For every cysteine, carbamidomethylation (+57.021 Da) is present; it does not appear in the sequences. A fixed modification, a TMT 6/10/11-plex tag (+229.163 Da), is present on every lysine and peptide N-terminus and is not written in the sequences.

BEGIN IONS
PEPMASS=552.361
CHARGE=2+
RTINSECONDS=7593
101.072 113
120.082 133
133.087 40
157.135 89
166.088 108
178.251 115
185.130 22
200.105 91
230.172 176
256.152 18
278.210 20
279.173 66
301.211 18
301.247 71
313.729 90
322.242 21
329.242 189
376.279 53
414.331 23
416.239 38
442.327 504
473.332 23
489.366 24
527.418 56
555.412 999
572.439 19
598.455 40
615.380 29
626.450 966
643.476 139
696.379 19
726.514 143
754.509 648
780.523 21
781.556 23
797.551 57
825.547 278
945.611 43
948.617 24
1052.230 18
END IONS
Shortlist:
1. VLLAQALF (99%)
Modifications: only the fixed ones; Formula: C51[13C]4H91N10[15N]O12; Share of listed intensity explained: 86%; Bonds covered: 7 of 7; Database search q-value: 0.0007; From protein: ABC transporter related (Dhaf_1560, B8FP85); Organism: Desulfitobacterium hafniense; Cleavage: one end was not made by the enzyme; Residues whose order the peaks leave open: none
Assignments: 101.072 -> Q immonium, 120.082 -> F immonium, 157.135 -> internal LA-28, 166.088 -> y(1), 185.130 -> internal LA, 200.105 -> internal AQ, 230.172 -> whole tag, 279.173 -> y(2), 301.247 -> a(1), 329.242 -> b(1), 414.331 -> a(2), 442.327 -> b(2), 527.418 -> a(3), 555.412 -> b(3), 598.455 -> a(4), 626.450 -> b(4), 726.514 -> a(5), 754.509 -> b(5), 797.551 -> a(6), 825.547 -> b(6)

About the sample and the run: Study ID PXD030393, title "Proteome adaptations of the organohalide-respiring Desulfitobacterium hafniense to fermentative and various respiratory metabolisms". Material from Desulfitobacterium hafniense DCB-2 was analysed. Conditions of this sample: strain: DCB-2; material: cells; extract: OFF-Gel peptide fraction; fraction: 07. Proteins were proteolysed with trypsin. Note that the data were acquired on Orbitrap Fusion Lumos with HCD fragmentation.